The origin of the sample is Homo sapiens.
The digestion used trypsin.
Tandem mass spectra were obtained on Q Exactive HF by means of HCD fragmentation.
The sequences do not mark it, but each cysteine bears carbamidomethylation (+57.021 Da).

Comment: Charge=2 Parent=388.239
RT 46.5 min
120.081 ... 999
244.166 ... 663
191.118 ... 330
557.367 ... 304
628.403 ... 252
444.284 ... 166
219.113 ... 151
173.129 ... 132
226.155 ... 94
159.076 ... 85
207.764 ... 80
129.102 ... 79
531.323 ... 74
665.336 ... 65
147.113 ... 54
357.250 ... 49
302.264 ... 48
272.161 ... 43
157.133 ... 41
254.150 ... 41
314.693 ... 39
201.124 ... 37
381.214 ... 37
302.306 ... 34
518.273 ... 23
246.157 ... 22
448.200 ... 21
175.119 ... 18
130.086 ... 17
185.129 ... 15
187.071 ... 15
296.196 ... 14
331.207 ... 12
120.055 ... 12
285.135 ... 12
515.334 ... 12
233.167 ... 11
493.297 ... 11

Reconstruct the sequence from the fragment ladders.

A neutral mass of 774.463 Da follows from the precursor at m/z 388.239 with charge 2+.

y series, read from the C-terminus, starting from water plus a proton (19.018):
y1 147.113: +128.095 = K
y2 244.166: +97.053 = P
y3 357.250: +113.084 = L/I
y4 444.284: +87.034 = S
y5 557.367: +113.083 = L/I
y6 628.403: +71.036 = A
Step from the last y ion to MH+: 147.07 = F

The peptide FAISLPK is the match, with a theoretical mass of 774.464 Da. These steps cannot tell L from I.

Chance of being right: 99%
Peak annotations: 120.081 F immonium, 129.102 y1-H2O+, 130.086 y1-NH3+, 147.113 y1+, 157.133 internal AI-CO, 173.129 internal IS-CO, 185.129 internal AI, 191.118 a2+, 201.124 internal IS, 219.113 b2+, 226.155 y2-H2O+, 244.166 y2+, 254.150 internal AIS-H2O, 272.161 internal AIS, 357.250 y3+, 444.284 y4+, 557.367 y5+, 628.403 y6+